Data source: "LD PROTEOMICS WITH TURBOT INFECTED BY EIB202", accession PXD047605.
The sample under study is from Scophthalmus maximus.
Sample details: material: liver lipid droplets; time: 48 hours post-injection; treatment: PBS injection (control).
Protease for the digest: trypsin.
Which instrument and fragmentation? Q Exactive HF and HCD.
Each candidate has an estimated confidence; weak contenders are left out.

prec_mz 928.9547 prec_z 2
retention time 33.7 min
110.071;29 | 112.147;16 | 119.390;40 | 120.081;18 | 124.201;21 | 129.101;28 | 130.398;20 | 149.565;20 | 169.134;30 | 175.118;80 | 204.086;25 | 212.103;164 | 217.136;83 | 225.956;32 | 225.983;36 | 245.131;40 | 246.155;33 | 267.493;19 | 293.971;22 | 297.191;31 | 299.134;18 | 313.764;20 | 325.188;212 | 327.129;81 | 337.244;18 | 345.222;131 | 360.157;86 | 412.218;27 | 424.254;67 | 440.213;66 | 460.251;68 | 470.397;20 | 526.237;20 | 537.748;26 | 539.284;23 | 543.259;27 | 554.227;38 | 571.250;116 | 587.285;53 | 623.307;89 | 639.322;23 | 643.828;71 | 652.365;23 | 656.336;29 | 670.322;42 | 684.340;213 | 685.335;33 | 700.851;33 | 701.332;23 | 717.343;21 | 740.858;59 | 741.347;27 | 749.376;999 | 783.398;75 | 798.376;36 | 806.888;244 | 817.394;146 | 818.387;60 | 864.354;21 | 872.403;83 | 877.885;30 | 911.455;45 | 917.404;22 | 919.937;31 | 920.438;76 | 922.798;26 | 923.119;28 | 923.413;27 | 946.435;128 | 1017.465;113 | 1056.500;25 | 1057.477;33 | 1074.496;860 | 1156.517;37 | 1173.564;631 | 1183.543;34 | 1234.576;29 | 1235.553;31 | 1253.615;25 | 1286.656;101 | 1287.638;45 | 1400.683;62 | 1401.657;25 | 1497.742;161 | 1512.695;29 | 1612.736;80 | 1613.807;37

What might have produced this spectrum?
IMDPNIVGAEH[Carbamidomethyl]YDVAR
Confidence: 0.90
Not ruled out: nothing close

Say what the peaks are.
110.071: Imm-H | 175.118: y1 | 212.103: int. PN | 217.136: a2 | 245.131: b2 | 246.155: y2 | 325.188: int. PNI | 327.129: int. DPN | 345.222: y3 | 360.157: b3 | 424.254: int. PNIV | 440.213: int. DPNI | 460.251: y4 | 537.748: y9^2+ | 543.259: a5 | 554.227: b5-NH3 | 571.250: b5 | 587.285: y10^2+ | 623.307: y5 | 643.828: y11^2+ | 684.340: b6 | 700.851: y12^2+ | 740.858: y13-NH3^2+ | 749.376: y13^2+ | 783.398: b7 | 798.376: y14-NH3^2+ | 806.888: y14^2+ | 817.394: y6 | 872.403: y15^2+ | 911.455: b9 | 919.937: p-H2O^2+ | 920.438: p-NH3^2+ | 946.435: y7 | 1017.465: y8 | 1056.500: y9-H2O | 1057.477: y9-NH3 | 1074.496: y9 | 1156.517: y10-NH3 | 1173.564: y10 | 1234.576: b11 | 1286.656: y11 | 1400.683: y12 | 1497.742: y13 | 1512.695: b13

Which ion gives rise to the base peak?
m/z 749.376 is labelled y13^2+, which refers to the last 13 residues (PNIVGAEHYDVAR), charge 2+.